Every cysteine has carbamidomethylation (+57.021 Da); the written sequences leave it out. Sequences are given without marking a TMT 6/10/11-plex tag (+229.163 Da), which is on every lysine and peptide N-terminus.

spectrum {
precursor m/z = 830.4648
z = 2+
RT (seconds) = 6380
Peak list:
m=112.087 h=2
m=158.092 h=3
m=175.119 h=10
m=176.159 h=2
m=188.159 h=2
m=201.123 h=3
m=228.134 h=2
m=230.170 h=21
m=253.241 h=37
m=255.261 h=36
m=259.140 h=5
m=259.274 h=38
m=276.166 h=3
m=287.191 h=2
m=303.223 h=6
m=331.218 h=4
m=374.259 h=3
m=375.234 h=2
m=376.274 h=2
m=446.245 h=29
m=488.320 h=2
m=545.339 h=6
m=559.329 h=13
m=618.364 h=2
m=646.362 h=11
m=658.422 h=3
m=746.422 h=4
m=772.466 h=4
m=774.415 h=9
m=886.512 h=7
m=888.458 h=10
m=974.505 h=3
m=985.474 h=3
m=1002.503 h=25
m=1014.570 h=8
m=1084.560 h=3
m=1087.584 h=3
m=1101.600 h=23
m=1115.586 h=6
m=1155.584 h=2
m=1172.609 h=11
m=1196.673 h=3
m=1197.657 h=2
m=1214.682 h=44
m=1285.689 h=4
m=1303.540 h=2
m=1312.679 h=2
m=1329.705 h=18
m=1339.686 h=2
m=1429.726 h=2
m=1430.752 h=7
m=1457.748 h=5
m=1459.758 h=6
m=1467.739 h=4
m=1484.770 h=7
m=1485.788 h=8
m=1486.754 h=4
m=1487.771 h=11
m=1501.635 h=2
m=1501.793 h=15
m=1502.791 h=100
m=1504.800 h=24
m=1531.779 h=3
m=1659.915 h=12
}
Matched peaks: y1 +R at 175.12, y2 +T at 276.17, y3 +V at 375.23, y4 +I at 488.32, y5 +G at 545.34, y6 +I at 658.42, y7 +N at 772.47, y8 +N at 886.51, y9 +Q at 1014.57, y10 +S at 1101.60, y11 +I at 1214.68, y12 +D at 1329.71, b1 +T at 331.22, b2 +D at 446.25, b3 +I at 559.33, b4 +S at 646.36, b5 +Q at 774.42, b6 +N at 888.46, b7 +N at 1002.50, b8 +I at 1115.59, b9 +G at 1172.61, b10 +I at 1285.69, y1-NH3 at 158.09, y2-NH3 at 259.14, y10-NH3 at 1084.56, y11-H2O at 1196.67, y11-NH3 at 1197.66, y12-NH3 at 1312.68, b7-NH3 at 985.47, b9-NH3 at 1155.58, a1 at 303.22, a4 at 618.36, a5 at 746.42, a7 at 974.51, prec at 1659.92, IS internal at 201.12, NI internal at 228.13, imm R-NH3 at 112.09, whole tag at 230.17
First choice: TDISQNNIGIVTR
Conf.: 99%
Theoretical neutral mass: 1658.9154 Da | Mass error: -0.2 ppm | Backbone bonds with an ion: 12 of 12 | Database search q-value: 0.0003 | Protein match: Chromo domain-containing protein (MGAL_10B082718, A0A8B6CJE0) | Order not fixed by the main ion series: none

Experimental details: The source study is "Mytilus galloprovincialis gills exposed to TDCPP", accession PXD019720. The origin of the sample is Mytilus galloprovincialis. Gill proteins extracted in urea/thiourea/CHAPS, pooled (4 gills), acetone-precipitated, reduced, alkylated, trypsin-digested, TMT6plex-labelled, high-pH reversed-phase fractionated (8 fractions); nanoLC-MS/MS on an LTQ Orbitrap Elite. Cleavage enzyme: trypsin. Spectra were acquired on LTQ Orbitrap Elite.